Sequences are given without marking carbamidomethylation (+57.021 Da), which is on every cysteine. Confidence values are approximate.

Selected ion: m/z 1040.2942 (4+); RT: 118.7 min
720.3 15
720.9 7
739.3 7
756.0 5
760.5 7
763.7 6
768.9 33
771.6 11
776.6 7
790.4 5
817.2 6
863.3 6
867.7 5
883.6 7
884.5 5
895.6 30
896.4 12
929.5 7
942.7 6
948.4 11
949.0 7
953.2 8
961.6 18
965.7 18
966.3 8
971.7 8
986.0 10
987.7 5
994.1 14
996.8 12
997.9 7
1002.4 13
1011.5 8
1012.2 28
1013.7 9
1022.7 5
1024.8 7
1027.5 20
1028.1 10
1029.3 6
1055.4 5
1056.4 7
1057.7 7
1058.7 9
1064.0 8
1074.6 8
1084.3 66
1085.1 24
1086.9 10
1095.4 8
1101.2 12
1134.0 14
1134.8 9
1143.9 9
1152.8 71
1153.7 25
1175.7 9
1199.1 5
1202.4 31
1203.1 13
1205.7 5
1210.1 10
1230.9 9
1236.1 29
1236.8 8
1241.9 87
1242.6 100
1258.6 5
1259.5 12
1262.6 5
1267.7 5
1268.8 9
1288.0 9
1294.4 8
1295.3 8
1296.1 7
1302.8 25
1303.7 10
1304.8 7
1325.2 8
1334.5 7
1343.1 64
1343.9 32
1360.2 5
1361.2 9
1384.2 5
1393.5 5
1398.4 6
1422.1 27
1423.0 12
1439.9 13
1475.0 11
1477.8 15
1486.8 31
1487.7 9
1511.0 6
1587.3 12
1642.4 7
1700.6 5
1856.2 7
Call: DAIK[Label:13C(6)15N(2)]PNLVQSIEGTPALVHGGPFANIAHGCNSILATETAR[Label:13C(6)15N(4)]
Estimated confidence: confident
Formula: C168[13C]12H291N47[15N]6O57S
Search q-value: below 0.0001
Ion assignments:
771.6 → y7
971.7 → y9
1302.8 → y12
1439.9 → y13
1511.0 → y14
1084.3 → y21^2+
1152.8 → y22^2+
768.9 → y22^3+
1202.4 → y23^2+
1294.4 → y25^2+
1343.1 → y26^2+
1393.5 → y27^2+
1422.1 → y28^2+
948.4 → y28^3+
1134.0 → y33^3+
1241.9 → y36^3+
760.5 → b7
987.7 → b9
1074.6 → b10
1475.0 → b14
996.8 → b19^2+
1175.7 → b23^2+
1303.7 → y12 iso1

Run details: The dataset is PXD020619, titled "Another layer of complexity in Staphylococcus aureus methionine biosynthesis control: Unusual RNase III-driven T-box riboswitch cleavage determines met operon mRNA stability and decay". Sampled organism(s): Staphylococcus aureus subsp. aureus str. Newman. Proteins were digested with trypsin. MS/MS fragmentation: CID. Fragment m/z values are accurate only to about 0.5.